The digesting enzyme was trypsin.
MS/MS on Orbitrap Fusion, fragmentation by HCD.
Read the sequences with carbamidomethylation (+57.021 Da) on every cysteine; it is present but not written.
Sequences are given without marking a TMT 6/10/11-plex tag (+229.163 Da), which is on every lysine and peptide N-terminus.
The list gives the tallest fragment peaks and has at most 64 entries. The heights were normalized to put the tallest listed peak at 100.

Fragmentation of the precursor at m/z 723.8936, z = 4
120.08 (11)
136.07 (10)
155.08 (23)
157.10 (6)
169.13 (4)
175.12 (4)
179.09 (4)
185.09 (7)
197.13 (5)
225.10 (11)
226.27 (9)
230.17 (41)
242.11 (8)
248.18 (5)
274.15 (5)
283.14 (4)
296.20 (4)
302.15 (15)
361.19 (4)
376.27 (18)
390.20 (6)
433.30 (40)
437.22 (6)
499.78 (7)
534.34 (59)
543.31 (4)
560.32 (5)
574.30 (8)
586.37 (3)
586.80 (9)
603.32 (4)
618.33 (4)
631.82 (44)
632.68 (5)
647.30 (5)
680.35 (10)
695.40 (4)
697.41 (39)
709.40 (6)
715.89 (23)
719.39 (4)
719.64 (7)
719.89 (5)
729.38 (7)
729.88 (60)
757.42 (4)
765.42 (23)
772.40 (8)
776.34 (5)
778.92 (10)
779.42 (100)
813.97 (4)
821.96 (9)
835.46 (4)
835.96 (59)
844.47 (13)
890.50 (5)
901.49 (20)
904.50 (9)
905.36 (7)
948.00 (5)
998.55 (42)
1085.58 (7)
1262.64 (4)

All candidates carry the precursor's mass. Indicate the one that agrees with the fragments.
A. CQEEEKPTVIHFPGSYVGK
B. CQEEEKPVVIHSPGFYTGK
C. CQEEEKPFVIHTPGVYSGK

(B)
In terms of matched b and y ions, the counts are 8 for A, 21 for B and 8 for C.

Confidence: firm, 99%
Fragment annotation:
376.27 → y1
433.30 → y2
534.34 → y3
697.41 → y4
844.47 → y5
901.49 → y6
998.55 → y7
499.78 → y7^2
1085.58 → y8
390.20 → b1
647.30 → b3
776.34 → b4
1262.64 → b6
631.82 → b6^2
680.35 → b7^2
729.88 → b8^2
779.42 → b9^2
835.96 → b10^2
904.50 → b11^2
603.32 → b11^3
948.00 → b12^2
719.39 → prec-H2O^4
719.64 → prec-NH3^4
155.08 → internal-PG
157.10 → internal-SP-CO
169.13 → internal-PV-CO
185.09 → internal-SP
197.13 → internal-PV
225.10 → internal-HS
242.11 → internal-SPG
296.20 → internal-PVV
302.15 → internal-PGF
120.08 → imm. F
136.07 → imm. Y
230.17 → cleaved tag
719.89 → prec-NH3^4 13C